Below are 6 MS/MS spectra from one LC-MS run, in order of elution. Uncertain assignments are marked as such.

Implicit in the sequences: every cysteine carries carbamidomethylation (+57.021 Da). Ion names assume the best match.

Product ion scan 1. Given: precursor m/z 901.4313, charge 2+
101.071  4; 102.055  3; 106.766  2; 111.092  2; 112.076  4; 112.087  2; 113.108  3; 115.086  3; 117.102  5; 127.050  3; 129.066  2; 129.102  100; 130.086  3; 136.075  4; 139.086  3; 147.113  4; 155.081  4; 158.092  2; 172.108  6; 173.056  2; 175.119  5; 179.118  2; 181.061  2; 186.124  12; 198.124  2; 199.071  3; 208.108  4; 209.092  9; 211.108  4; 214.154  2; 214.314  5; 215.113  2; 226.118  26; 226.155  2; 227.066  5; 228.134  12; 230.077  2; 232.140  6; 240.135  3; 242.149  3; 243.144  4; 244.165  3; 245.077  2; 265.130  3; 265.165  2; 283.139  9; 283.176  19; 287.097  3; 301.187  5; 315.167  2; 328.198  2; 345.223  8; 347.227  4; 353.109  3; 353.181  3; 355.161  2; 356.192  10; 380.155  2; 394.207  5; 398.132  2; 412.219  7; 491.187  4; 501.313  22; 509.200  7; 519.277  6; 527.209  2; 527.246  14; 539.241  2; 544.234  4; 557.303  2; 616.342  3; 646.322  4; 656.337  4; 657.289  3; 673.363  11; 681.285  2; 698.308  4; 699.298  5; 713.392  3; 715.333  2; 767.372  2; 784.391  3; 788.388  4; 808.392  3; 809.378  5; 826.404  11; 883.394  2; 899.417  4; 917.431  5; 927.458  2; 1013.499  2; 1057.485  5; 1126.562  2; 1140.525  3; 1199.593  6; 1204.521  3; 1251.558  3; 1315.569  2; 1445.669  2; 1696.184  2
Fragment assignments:
ion	m/z
immonium Q	101.071
y1-H2O	129.102
y1-NH3	130.086
y1	147.113
b2-NH3	211.108
b2	228.134
a3	328.198
y3	347.227
b3	356.192
y5	519.277
y6	656.337
y7-NH3	767.372
y7	784.391
y8	899.417
y10	1057.485
y11-CH4SO	1140.525
y11	1204.521
y13	1445.669
Best candidate: VQQLQM[Oxidation]SADQHGDSLK at M+1
How sure: 90%
Intensity explained: 32%; Taxon: Mus musculus

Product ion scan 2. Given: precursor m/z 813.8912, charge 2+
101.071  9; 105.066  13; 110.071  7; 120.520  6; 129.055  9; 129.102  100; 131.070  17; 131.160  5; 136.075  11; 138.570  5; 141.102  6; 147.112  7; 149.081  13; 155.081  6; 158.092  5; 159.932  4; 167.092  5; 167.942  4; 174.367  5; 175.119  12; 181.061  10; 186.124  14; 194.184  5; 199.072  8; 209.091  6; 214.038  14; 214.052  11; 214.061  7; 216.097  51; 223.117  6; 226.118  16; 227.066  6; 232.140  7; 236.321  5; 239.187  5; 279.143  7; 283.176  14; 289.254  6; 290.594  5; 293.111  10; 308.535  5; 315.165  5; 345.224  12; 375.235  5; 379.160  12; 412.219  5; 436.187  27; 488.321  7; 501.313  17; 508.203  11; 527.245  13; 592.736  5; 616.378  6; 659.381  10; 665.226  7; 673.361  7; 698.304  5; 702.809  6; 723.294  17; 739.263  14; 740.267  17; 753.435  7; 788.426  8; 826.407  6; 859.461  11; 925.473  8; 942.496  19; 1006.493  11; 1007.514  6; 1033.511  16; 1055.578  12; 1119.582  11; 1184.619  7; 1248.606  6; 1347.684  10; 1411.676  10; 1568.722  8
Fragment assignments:
ion	m/z
immonium Q	101.071
y1-H2O	129.102
immonium Y	136.075
y1	147.112
b2-NH3	199.072
b2	216.097
b3	379.160
b4	508.203
y4	659.381
y5	788.426
y6	859.461
y7-CH4SO	942.496
y7	1006.493
y8-CH4SO	1055.578
y8	1119.582
y9-CH4SO	1184.619
y10-CH4SO	1347.684
y10	1411.676
Best candidate: SQYEIM[Oxidation]AEK[Glutaryl]NRK
How sure: 85%
Intensity explained: 38%; Taxon: Mus musculus

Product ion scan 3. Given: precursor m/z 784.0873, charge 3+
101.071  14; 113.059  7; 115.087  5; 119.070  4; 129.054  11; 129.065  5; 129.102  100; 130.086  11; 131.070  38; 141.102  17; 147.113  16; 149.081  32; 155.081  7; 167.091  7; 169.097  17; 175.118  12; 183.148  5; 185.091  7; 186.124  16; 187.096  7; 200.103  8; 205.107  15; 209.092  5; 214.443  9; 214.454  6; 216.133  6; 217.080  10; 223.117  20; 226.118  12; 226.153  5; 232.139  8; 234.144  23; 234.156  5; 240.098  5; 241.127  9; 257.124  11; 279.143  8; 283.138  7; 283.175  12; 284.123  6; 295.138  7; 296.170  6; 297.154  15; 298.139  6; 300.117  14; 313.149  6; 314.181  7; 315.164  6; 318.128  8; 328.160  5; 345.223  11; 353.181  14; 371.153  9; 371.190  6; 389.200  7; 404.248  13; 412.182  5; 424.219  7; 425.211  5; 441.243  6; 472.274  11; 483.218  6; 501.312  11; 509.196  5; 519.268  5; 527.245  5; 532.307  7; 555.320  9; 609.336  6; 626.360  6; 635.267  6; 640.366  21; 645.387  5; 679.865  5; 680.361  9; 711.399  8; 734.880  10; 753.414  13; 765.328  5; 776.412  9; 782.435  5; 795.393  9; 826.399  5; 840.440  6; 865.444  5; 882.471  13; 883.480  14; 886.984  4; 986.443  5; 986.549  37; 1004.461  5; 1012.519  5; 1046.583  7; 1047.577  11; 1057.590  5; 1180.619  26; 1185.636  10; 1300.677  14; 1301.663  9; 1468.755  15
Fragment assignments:
ion	m/z
immonium Q	101.071
y1-H2O	129.102
y1-NH3	130.086
y1	147.113
b3-NH3^2	149.081
b2-NH3	169.097
b2	186.124
internal GAA	200.103
y2-H2O	216.133
y2	234.144
internal PAN[Deamidated]	284.123
b3-H2O	296.170
b3-NH3	297.154
b3	314.181
internal AQQ	328.160
y4	404.248
internal QPAN[Deamidated]	412.182
b4-NH3	425.211
internal QQLA	441.243
internal PAN[Deamidated]GAA	483.218
y5	519.268
b5	555.320
b6-NH3	609.336
b6	626.360
y15^2	734.880
y7	776.412
b8-NH3	865.444
b8	882.471
b8 iso1	883.480
y9	986.549
y10	1057.590
y12	1185.636
y13	1300.677
y15	1468.755
Best candidate: GKQQLAQQPAN[Deamidated]GAAPLKEDAVSK
How sure: 90%
Intensity explained: 45%; Taxon: Mus musculus

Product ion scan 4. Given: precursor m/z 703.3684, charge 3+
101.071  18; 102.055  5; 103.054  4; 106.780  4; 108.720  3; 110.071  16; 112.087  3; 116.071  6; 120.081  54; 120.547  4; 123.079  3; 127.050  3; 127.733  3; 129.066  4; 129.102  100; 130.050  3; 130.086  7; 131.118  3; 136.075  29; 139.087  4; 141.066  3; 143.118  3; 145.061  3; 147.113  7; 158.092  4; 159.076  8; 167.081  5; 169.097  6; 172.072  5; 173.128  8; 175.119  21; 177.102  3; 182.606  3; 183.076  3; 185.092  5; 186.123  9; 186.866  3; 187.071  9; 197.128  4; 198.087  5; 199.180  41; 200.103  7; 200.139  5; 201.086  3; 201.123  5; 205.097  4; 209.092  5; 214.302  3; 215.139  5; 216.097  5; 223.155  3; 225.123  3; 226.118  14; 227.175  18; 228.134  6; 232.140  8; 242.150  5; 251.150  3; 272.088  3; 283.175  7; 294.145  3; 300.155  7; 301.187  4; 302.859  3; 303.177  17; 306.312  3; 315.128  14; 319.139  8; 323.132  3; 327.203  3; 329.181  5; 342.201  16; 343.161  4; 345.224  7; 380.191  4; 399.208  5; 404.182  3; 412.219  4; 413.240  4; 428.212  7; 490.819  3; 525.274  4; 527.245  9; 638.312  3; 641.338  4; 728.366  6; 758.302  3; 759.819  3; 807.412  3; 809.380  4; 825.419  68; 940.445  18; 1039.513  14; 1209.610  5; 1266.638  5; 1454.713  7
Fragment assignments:
ion	m/z
immonium Q	101.071
immonium H	110.071
immonium R-NH3	112.087
y1-NH3	158.092
y1	175.119
internal TGG-H2O	198.087
a2	199.180
internal TGG	216.097
b2	227.175
internal GGI	228.134
internal LDA	300.155
internal DAQ	315.128
internal GGIV	327.203
internal QLS	329.181
b3	342.201
y3	399.208
b4	413.240
internal LDAQ	428.212
y4	641.338
y5	728.366
y6-H2O	807.412
y6	825.419
y7	940.445
y8	1039.513
y10	1209.610
y11	1266.638
y13	1454.713
Best candidate: LLDAQLSTGGIVDPSK[Glutaryl]SHR
How sure: 90%
Intensity explained: 40%; Taxon: Mus musculus

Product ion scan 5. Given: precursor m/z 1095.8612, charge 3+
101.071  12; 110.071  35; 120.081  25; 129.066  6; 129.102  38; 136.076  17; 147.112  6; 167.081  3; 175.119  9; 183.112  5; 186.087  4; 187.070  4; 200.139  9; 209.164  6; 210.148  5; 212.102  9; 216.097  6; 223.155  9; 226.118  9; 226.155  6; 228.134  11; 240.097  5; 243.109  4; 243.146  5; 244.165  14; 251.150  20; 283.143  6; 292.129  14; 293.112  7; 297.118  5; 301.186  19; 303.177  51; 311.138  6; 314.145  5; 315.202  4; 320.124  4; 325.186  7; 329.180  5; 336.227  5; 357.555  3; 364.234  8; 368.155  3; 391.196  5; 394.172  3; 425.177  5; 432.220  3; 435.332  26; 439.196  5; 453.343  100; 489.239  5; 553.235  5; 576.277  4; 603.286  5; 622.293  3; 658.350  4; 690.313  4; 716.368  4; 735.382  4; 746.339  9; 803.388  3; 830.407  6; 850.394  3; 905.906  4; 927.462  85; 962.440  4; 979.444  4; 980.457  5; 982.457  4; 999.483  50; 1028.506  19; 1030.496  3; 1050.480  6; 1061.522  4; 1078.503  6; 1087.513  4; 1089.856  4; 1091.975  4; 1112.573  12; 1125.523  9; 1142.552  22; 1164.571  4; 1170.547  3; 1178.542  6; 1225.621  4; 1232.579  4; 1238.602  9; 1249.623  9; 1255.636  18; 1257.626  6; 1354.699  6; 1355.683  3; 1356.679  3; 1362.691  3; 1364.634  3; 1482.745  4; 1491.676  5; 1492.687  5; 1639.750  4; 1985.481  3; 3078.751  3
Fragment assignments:
ion	m/z
immonium Q	101.071
immonium H	110.071
immonium F	120.081
immonium Y	136.076
y1	175.119
b2	187.070
internal QN[Ammonia-loss]A	297.118
y2	303.177
internal LPN	325.186
internal ILH	364.234
internal QQN[Ammonia-loss]A	425.177
y3	432.220
b5	576.277
b6	690.313
b15^2	905.906
b16^2	962.440
y8-NH3	982.457
y8	999.483
b18-H2O^2	1078.503
b18^2	1087.513
p-H2O^3	1089.856
y9	1112.573
y10-NH3	1232.579
y10	1249.623
y22^2	1355.683
y11	1362.691
Best candidate: ADNKFNKEQQN[Ammonia-loss]AFYEILHLPNLNEEQR
How sure: 20%
Runners-up: ADNKFNKEQ[Ammonia-loss]QNAFYEILHLPNLNEEQR (10%); ADNKFNKEQQ[Ammonia-loss]NAFYEILHLPNLNEEQR (10%)
These differ only in where the modification sits.

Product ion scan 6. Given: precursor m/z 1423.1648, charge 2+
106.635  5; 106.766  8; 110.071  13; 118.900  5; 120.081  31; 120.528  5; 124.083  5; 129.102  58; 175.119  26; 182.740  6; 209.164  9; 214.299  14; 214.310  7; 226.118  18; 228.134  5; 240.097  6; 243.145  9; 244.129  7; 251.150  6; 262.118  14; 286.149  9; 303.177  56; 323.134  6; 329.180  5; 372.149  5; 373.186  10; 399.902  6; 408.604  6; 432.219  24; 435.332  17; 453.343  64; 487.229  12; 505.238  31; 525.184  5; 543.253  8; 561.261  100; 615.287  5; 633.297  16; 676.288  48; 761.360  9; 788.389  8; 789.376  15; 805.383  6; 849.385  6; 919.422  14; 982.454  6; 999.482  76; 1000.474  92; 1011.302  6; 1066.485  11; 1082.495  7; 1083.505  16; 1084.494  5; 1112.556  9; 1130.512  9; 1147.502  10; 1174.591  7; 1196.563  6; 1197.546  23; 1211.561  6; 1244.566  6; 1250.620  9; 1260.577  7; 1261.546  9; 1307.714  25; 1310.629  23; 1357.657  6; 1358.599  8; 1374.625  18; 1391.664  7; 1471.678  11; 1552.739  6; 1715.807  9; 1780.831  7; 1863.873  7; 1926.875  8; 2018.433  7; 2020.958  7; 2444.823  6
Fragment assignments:
ion	m/z
immonium F	120.081
y1	175.119
internal LN	228.134
internal NK	243.145
internal KD	244.129
b2	262.118
y2-NH3	286.149
y2	303.177
internal DQQ	372.149
b3-NH3	373.186
y3	432.219
b4-H2O	487.229
b4	505.238
y4-H2O	543.253
y4	561.261
b5-H2O	615.287
b5	633.297
y5	676.288
b6	761.360
y6	789.376
b8	919.422
y8-H2O	982.454
y8	1000.474
b9	1066.485
y9-CH4SO	1083.505
y9	1147.502
y10-CH4SO	1197.546
y10	1261.546
y11-CH4SO	1310.629
b11	1358.599
y11	1374.625
b12	1471.678
y15	1926.875
y17-CH4SO	2020.958
Best candidate: FNKDQQSAFYEILNM[Oxidation]PNLN[Deamidated]EEQR
How sure: 99%
Intensity explained: 57%; Taxon: Staphylococcus aureus

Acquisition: Source organism: Mus musculus. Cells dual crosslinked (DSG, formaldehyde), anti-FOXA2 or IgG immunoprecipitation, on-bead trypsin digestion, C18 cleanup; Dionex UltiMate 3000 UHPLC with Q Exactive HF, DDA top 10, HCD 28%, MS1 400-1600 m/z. The sample: strain: Fh1-/- clone 1 cell line; material: cells; genotype: Fh1 knockout; time: 48 hours culture; extract: RIME immunoprecipitation, on-bead tryptic digest. Enzymatic digestion was performed using trypsin. Fragmentation by HCD; spectra measured on Q Exactive HF.